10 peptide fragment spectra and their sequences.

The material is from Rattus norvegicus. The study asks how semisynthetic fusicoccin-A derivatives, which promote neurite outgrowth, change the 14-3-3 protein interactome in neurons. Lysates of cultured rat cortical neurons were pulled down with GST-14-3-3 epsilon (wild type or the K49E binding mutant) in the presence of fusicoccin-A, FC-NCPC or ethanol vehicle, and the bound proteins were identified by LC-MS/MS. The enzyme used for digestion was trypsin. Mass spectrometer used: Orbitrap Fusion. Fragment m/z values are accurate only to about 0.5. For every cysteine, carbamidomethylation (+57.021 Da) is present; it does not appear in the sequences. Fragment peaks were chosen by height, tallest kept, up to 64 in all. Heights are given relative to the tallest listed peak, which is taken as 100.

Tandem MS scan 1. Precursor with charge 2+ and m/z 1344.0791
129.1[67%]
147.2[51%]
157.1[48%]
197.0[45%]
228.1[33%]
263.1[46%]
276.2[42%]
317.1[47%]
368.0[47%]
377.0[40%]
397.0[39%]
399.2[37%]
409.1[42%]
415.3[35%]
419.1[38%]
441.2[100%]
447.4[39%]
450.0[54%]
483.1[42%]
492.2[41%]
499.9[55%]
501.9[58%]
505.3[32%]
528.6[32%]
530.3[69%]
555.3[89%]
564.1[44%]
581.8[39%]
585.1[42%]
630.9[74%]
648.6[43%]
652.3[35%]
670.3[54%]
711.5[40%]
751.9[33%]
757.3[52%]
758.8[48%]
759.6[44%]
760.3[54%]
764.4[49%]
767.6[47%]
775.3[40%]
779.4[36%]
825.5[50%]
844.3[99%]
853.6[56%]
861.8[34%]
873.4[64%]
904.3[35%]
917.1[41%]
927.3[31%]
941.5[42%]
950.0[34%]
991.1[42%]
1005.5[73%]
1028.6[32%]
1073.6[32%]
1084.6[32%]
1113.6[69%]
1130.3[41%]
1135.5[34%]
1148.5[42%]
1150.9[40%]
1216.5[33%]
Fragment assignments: y3 = 441.2; y4 = 555.3; y5 = 670.3; y6 = 757.3; b7-NH3 = 760.3; y7 = 844.3; b10 = 1148.5
Top candidate: KIGSM[+15.9949]DELEEGESYVCSSDNFFK (highly likely, 90%)
Precursor mass error: +0.8 ppm

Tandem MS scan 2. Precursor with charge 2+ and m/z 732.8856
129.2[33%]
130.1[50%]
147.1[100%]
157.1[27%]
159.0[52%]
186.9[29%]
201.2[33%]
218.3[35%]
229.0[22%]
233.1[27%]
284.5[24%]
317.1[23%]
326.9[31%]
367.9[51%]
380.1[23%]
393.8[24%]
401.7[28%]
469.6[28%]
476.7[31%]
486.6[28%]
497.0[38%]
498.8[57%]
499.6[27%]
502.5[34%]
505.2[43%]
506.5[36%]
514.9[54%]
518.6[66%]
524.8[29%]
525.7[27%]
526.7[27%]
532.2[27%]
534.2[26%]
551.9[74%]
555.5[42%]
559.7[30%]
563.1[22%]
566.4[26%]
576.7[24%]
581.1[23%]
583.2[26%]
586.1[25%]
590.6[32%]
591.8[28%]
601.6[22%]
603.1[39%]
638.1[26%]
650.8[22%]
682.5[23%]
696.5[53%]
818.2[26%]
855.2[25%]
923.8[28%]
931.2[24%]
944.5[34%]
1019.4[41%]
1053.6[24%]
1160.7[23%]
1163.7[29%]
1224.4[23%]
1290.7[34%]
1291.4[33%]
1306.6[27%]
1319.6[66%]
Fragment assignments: y1 = 147.1; b2 = 159.0; y2 = 218.3; a4 = 317.1; a6 = 505.2; y10 = 1019.4; b12 = 1160.7; y13 = 1306.6
Top candidate: GTVSTSSRPVSTSAK (highly likely, 85%)
Precursor mass error: -0.9 ppm

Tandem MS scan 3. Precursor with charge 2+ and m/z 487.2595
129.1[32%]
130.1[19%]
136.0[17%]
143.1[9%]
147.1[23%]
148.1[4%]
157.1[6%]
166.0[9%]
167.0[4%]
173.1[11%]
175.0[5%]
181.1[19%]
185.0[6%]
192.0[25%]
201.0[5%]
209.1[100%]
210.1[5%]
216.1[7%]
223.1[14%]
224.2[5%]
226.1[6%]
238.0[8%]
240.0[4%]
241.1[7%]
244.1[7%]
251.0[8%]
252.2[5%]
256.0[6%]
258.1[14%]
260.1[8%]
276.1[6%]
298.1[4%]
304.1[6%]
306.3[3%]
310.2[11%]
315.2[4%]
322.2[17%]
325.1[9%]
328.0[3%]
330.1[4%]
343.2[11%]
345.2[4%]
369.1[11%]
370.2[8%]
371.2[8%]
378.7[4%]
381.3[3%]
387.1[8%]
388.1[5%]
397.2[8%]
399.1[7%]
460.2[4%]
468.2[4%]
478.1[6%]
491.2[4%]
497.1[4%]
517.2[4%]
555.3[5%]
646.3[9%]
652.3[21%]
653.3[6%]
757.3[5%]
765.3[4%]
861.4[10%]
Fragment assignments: y1-H2O = 129.1; Y immonium = 136.0; y1 = 147.1; a2 = 181.1; b2-NH3 = 192.0; b2 = 209.1; b3-H2O = 304.1; y2 = 310.2; b3 = 322.2; y3 = 397.2; y4 = 468.2; y5 = 555.3; b7-H2O = 646.3; y6 = 652.3; y6 13C = 653.3
Top candidate: AHIPSASYK (almost certain, 99%)
Precursor mass error: +1.6 ppm

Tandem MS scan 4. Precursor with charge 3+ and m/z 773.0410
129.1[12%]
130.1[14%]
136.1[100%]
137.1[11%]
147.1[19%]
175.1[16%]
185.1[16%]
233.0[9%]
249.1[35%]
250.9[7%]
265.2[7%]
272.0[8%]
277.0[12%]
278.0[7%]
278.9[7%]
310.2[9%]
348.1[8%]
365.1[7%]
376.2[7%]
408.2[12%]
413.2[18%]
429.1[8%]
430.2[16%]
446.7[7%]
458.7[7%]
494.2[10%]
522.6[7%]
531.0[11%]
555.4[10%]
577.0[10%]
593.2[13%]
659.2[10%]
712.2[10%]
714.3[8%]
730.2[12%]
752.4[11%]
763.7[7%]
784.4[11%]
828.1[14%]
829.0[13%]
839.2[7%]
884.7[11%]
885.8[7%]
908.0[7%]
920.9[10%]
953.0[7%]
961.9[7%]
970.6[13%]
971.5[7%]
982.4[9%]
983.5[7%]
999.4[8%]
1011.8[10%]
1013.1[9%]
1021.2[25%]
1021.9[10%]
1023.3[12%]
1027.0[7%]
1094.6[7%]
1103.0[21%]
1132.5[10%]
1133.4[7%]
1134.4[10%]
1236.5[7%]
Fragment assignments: Y immonium = 136.1; y1 = 175.1; a2 = 249.1; b2 = 277.0; y4-NH3 = 413.2; y4 = 430.2; y5 = 593.2; b12-H2O++ = 659.2; y15++ = 784.4; y16++ = 828.1; y17++ = 884.7; y19++ = 970.6; y10 = 982.4; y10 13C = 983.5; y20++ = 1021.2
Top candidate: IYTTALSDRDQAGSSTGYPASR (almost certain, 99%)
Precursor mass error: +1.3 ppm

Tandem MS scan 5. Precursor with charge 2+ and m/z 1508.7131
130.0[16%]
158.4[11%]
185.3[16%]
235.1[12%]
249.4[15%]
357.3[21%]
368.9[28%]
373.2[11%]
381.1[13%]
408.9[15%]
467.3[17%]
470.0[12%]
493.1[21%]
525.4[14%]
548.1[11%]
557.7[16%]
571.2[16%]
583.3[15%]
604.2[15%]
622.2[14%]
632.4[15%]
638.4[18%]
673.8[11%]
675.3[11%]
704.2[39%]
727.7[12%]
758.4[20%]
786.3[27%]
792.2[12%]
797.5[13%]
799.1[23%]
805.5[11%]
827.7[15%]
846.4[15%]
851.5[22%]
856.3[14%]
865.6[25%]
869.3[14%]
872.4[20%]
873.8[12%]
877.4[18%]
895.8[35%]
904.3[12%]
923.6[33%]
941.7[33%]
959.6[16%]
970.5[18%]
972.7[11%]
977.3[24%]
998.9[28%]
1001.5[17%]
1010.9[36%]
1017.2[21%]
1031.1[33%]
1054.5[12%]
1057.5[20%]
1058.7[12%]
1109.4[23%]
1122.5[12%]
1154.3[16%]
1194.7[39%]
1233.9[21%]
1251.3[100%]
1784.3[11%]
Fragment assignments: b3 = 357.3; y3 = 373.2; y5 = 632.4; b6 = 704.2; y7 = 846.4; y8 = 977.3; y10 = 1194.7; y11 = 1251.3
Top candidate: VEQAEFSELNLAAYVTGGCMVDMQVVR (highly likely, 90%)
Precursor mass error: -0.8 ppm

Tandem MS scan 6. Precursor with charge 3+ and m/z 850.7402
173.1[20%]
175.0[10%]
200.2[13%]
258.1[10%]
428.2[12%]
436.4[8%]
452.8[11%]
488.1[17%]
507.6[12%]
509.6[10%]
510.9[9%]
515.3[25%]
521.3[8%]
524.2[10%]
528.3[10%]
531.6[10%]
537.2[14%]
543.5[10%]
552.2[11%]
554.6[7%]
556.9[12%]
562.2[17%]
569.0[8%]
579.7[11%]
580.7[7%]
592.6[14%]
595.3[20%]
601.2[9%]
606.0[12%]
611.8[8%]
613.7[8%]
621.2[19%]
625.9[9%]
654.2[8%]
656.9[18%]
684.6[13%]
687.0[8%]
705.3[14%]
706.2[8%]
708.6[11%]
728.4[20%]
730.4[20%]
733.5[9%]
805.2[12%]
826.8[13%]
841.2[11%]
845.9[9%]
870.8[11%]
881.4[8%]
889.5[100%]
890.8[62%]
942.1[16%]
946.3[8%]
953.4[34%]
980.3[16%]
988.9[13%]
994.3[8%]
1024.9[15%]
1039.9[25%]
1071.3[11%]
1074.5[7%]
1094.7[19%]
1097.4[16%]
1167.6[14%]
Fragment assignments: a2 = 173.1; y1 = 175.0; y17++ or b17++ = 841.2; y18++ = 889.5; y19++ = 953.4; y20++ = 988.9; y21++ = 1039.9; b11 = 1097.4
Top candidate: AETGNTAKPARPPSESSSTASSSSSR (highly likely, 90%)
Precursor mass error: +1.3 ppm

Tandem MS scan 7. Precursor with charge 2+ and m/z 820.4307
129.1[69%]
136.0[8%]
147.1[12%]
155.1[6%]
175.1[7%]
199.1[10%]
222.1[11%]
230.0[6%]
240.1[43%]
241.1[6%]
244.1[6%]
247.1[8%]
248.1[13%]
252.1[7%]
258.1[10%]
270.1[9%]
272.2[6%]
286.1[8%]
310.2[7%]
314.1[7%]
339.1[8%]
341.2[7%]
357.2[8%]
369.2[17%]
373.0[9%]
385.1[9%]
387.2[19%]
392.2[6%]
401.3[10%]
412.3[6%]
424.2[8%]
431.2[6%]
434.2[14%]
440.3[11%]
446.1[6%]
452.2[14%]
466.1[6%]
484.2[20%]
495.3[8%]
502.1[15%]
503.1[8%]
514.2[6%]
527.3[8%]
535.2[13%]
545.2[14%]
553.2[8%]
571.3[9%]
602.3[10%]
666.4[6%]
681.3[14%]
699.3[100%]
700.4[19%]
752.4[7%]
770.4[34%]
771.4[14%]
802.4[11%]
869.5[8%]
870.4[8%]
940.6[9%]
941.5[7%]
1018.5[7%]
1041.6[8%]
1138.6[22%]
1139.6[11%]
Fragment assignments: y1-H2O = 129.1; y1 = 147.1; b2-H2O = 240.1; y2 = 248.1; b2 = 258.1; b3-H2O = 369.2; b3 = 387.2; y4-NH3 = 431.2; b4-H2O = 484.2; b4 = 502.1; y5-H2O = 527.3; y5 = 545.2; a5 = 571.3; y6 = 602.3; y7-H2O = 681.3; y7 = 699.3; y8-H2O = 752.4; y8 = 770.4; y9 = 869.5; b8 = 870.4; y10 = 940.6; y11 = 1041.6; y12 = 1138.6; y12 13C = 1139.6
Top candidate: EKEDPTAVAPGPSLTK (almost certain, 99%)
Precursor mass error: +0.2 ppm

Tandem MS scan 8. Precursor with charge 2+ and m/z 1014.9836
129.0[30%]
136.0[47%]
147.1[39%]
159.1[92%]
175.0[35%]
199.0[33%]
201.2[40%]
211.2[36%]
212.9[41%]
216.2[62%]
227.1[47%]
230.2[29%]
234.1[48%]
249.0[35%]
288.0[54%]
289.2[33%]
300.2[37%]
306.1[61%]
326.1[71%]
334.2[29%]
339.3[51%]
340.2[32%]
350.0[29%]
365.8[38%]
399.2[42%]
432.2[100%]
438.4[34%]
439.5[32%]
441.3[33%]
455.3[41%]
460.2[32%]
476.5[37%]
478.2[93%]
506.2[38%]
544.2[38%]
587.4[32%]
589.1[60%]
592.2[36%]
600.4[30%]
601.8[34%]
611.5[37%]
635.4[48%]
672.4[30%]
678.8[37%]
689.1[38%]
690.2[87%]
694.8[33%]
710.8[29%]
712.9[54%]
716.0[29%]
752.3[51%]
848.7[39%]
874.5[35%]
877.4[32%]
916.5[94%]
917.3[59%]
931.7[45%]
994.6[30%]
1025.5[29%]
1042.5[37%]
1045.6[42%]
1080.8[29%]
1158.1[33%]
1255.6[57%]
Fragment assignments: y1-H2O = 129.0; y1 = 147.1; y2 = 234.1; a2 = 306.1; b2 = 334.2; y4 = 478.2; y6 = 690.2; y15++ = 848.7; y8 = 916.5; y8 13C = 917.3; y9 = 1045.6; y11 = 1255.6
Top candidate: WFDPLDPLEPEPDPFSK (almost certain, 99%)
Precursor mass error: +0.5 ppm

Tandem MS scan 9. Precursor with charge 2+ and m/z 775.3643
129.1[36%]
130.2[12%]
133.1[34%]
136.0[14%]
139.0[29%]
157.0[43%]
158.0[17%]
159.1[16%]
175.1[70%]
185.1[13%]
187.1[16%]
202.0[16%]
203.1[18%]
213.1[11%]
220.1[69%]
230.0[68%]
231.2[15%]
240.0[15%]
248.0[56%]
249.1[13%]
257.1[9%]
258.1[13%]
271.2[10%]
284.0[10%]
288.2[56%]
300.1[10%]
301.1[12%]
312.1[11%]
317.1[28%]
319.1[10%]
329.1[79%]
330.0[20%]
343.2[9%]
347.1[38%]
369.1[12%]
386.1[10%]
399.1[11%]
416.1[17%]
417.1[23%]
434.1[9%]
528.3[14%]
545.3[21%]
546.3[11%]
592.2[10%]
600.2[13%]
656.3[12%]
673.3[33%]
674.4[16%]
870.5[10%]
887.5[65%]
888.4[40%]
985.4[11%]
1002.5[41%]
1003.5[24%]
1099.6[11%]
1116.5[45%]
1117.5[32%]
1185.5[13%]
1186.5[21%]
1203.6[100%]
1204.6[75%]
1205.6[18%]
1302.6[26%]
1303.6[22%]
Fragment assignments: a1 = 133.1; y1-H2O = 157.0; y1 = 175.1; a2 = 220.1; b2-H2O = 230.0; b2 = 248.0; y2-NH3 = 271.2; y2 = 288.2; a3 = 319.1; b3-H2O = 329.1; b3 = 347.1; y3-H2O = 399.1; b4-H2O = 416.1; y3 = 417.1; b4 = 434.1; y4-NH3 = 528.3; y4 = 545.3; y5-NH3 = 656.3; y5 = 673.3; y5 13C = 674.4; y7 = 887.5; y7 13C = 888.4; y8-NH3 = 985.4; y8 = 1002.5; y8 13C = 1003.5; y9 = 1116.5; y9 13C = 1117.5; y10-H2O = 1185.5; y10 = 1203.6; y10 13C = 1204.6; y11 = 1302.6; y11 13C = 1303.6
Top candidate: CSVSNDLTQQEIR (almost certain, 99%)
Precursor mass error: -4.0 ppm

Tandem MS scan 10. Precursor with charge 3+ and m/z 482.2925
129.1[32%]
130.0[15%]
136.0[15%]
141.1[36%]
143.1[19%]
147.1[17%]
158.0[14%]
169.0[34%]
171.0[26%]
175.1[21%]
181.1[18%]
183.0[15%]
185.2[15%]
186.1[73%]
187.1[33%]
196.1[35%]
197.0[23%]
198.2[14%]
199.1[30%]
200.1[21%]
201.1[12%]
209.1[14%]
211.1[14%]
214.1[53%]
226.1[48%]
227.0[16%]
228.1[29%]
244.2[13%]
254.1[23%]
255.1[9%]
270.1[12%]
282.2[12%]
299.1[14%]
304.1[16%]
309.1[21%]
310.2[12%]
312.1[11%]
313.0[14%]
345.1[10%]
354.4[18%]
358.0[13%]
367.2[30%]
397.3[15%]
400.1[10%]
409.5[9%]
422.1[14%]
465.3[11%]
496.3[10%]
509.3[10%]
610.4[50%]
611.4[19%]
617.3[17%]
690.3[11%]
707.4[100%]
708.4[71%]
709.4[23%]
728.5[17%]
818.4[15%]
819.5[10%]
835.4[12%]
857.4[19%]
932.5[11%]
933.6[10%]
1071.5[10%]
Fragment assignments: y1-H2O = 129.1; y1 = 147.1; a2 = 158.0; b2-NH3 = 169.0; b2 = 186.1; y2-H2O = 226.1; y2 = 244.2; b3-NH3 = 282.2; b3 = 299.1; y6++ = 354.4; y3 = 400.1; b5-NH3 or y4-NH3 = 496.3; y5 or b6 = 610.4; y6 = 707.4; b8 or y7 = 835.4; y8 or b9 = 932.5
Top candidate: ANLITPQPPIRPK (almost certain, 99%)
Precursor mass error: -0.4 ppm